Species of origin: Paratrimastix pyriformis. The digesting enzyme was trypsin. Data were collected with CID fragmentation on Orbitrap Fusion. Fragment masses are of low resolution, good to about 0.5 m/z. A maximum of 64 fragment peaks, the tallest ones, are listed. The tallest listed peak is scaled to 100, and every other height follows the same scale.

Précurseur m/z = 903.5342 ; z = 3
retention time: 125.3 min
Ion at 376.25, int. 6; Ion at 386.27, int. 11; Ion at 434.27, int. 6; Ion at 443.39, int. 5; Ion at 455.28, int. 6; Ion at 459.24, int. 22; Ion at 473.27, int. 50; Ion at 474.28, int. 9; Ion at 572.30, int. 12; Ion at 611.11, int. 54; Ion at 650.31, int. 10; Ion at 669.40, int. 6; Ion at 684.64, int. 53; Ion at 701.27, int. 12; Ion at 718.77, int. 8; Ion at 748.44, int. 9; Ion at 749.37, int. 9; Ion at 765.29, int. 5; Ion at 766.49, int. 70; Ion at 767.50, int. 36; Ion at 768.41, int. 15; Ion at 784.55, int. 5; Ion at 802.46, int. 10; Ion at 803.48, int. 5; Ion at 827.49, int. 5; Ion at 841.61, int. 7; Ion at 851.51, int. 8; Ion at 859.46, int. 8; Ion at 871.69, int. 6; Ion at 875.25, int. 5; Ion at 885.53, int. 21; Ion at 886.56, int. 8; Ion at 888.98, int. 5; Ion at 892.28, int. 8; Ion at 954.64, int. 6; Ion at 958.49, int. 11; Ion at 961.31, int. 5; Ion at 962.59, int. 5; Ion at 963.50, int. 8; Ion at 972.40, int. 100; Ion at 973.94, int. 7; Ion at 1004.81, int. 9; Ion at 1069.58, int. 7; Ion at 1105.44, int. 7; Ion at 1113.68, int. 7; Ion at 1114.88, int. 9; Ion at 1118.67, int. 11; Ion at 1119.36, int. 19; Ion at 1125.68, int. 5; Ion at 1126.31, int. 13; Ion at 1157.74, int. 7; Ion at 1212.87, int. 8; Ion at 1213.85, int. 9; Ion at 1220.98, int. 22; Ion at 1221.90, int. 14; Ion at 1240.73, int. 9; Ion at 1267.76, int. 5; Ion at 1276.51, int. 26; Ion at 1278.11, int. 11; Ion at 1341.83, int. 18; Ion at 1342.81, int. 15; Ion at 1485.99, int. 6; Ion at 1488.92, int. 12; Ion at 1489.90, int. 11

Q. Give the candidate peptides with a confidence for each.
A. (+229.16)-NDLETTPLVEFPK(+229.16)PPVPK(+229.16) (99%)

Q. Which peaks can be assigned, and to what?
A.
376.25 y1
455.28 y2-H2O
459.24 b2
473.27 y2
474.28 y2 isotope
572.30 y3 or b3
611.11 y7 2+
669.40 y4
684.64 y8 2+
701.27 b4
748.44 y5-H2O
749.37 y9 2+ or y5-NH3
766.49 y5
767.50 y5 isotope
802.46 b5
803.48 b5 isotope
885.53 b6-H2O
886.56 b6-H2O isotope
972.40 b13 2+
1004.81 y14 2+
1113.68 b8
1118.67 b16 2+
1125.68 y16 2+
1220.98 y7
1221.90 y7 isotope
1341.83 b10
1342.81 b10 isotope
1488.92 b11
1489.90 b11 isotope